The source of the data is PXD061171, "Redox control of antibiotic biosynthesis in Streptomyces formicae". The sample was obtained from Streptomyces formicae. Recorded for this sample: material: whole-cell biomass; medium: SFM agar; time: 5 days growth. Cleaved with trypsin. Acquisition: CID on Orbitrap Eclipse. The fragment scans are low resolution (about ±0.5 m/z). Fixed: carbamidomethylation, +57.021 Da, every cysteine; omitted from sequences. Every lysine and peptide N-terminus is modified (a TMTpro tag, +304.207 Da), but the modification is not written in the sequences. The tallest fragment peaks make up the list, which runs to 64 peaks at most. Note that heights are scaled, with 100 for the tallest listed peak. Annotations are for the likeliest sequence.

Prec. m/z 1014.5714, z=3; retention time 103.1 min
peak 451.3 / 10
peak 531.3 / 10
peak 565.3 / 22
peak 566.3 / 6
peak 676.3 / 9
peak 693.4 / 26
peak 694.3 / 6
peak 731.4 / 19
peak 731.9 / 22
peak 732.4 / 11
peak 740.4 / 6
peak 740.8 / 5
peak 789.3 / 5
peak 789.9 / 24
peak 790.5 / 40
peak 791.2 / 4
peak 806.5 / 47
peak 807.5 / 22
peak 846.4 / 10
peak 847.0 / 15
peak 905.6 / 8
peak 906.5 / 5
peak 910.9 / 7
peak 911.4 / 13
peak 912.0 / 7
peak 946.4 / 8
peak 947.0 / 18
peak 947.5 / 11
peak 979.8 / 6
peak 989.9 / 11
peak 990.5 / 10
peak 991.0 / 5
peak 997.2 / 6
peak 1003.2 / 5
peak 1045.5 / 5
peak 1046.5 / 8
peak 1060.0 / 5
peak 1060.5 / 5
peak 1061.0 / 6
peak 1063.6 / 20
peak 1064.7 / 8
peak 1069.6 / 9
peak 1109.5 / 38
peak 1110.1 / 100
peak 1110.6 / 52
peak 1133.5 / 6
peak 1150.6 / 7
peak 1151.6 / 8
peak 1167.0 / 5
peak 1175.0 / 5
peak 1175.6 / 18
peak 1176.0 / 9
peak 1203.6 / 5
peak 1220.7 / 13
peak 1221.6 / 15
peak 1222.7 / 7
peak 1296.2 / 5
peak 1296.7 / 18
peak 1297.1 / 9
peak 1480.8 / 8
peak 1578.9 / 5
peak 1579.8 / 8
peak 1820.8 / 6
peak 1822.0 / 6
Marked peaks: 451.3 [y(1)] | 531.3 [b(2)] | 565.3 [y(2)] | 566.3 [y(2)+i] | 676.3 [y(3)-NH3 or y(10)²⁺] | 693.4 [y(3)] | 694.3 [y(3)+i] | 731.4 [b(11)-H2O²⁺] | 740.4 [b(11)²⁺] | 789.9 [b(12)²⁺] | 806.5 [y(4)] | 807.5 [y(4)+i] | 846.4 [b(13)²⁺] | 905.6 [y(5)] | 906.5 [y(5)+i] | 910.9 [b(14)²⁺] | 912.0 [y(15)²⁺] | 947.0 [b(15)²⁺] | 989.9 [b(16)²⁺] | 1045.5 [y(7)-H2O] | 1046.5 [y(7)-NH3] | 1060.0 [b(18)-H2O²⁺] | 1063.6 [y(7)] | 1064.7 [y(7)+i] | 1110.1 [b(19)-H2O²⁺] | 1150.6 [y(8)] | 1175.6 [b(20)²⁺] | 1220.7 [b(8)] | 1221.6 [y(9)] | 1222.7 [y(9)+i] | 1296.7 [b(22)²⁺] | 1578.9 [b(12)] | 1820.8 [b(14)]
Proposed peptides:
- LIPSENYVSTAVLEASGTVLQNK, 0.99
Theoretical neutral mass: 3040.6942 Da; Precursor mass error: -0.6 ppm; Share of listed intensity explained: 59%; Backbone bonds with an ion: 13 of 22; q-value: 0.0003; Source protein: Serine hydroxymethyltransferase (glyA, A0A291QEP3); Organism: Streptomyces formicae; Neutral mass: 3040.692 Da; Order taken from the database: L1-I2, P3-V8, S9-A11, G17-T18